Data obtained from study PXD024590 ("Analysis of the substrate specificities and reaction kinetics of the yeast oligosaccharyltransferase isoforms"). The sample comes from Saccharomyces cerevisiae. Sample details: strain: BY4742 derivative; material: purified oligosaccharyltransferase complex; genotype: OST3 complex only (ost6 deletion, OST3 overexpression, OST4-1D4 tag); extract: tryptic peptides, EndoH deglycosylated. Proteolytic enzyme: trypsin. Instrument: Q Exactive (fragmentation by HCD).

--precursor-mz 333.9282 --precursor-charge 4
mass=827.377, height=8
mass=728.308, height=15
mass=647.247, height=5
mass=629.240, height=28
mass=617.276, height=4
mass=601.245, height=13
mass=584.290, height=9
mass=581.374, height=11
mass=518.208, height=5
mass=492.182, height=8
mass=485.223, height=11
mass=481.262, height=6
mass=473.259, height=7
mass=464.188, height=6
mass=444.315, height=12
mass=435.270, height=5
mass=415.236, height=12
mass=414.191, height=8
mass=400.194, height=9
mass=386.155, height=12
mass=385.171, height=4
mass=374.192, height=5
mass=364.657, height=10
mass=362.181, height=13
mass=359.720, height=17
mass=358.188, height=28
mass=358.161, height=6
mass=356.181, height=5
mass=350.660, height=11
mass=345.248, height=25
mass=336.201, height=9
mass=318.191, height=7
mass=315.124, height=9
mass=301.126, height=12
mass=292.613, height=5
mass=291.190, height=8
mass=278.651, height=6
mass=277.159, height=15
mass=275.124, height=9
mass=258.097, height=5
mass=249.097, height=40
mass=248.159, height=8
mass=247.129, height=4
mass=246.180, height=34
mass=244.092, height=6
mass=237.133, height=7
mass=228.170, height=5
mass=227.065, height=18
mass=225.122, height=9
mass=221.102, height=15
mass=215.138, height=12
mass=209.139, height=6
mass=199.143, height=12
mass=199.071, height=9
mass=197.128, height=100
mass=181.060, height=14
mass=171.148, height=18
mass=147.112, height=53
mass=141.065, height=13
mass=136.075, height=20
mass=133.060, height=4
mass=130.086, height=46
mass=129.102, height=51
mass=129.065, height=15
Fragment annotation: y1 147.112, y2 246.180, y3 345.248, y4 444.315, y5 581.374, y5++ 291.190, y6++ 359.720, y8++ 481.262, y1-H2O 129.102, y1-NH3 130.086, y2-H2O 228.170, y7-NH3++ 415.236, b2-H2O 225.122, a2 215.138, internal-HVV 336.201, internal-LED 358.161, internal-HHV 374.192, internal-HVVV 435.270, internal-HHVV 473.259, internal-DQHH 518.208
Best match: ELEDQHHVVVK [firm, 99%]
PTMs: none; Molecular formula: C58H93N17O19; Calculated mass: 1331.6834 Da; Explained intensity: 36%; Backbone bonds with an ion: 7 of 10; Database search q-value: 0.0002; From protein: Very-long-chain 3-oxoacyl-CoA reductase (IFA38, P38286); Observed mass: 1331.684 Da